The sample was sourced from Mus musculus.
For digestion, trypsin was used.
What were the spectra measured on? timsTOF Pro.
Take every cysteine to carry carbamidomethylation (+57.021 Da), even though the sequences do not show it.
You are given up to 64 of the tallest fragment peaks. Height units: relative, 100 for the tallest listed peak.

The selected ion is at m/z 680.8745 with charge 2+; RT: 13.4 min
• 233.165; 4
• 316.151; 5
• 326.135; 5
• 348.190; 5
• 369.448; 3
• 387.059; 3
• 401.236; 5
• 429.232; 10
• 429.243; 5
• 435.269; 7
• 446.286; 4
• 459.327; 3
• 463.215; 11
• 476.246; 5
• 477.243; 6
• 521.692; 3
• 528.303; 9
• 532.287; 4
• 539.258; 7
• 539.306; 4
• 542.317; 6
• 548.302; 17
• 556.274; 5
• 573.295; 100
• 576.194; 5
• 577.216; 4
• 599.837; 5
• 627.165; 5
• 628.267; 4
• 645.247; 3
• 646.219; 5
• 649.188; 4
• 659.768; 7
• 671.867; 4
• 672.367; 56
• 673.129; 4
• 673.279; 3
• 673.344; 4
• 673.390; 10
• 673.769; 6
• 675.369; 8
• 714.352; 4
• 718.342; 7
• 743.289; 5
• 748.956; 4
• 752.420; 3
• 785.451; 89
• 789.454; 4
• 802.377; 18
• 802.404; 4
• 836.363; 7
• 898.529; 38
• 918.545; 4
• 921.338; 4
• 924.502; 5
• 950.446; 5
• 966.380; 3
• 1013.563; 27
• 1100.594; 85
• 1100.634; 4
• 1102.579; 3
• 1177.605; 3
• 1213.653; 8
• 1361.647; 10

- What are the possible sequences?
  FLSDILVPETAR
P(correct): 99%

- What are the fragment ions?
  - 233.165: a2
- 316.151: internal-LSD
- 348.190: b3
- 429.232: internal-LSDI
- 463.215: b4
- 476.246: y4
- 556.274: y5-NH3
- 573.295: y5
- 671.867: parent-H2O²⁺
- 672.367: y6
- 785.451: y7
- 898.529: y8
- 1013.563: y9
- 1100.594: y10

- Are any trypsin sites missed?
  Missed sites: 0.

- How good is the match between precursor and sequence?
  Error -3.9 ppm vs. calculated m/z 680.8772.

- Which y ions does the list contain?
  y4, y5, y6, y7, y8, y9 and y10.

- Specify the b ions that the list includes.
  b3 and b4.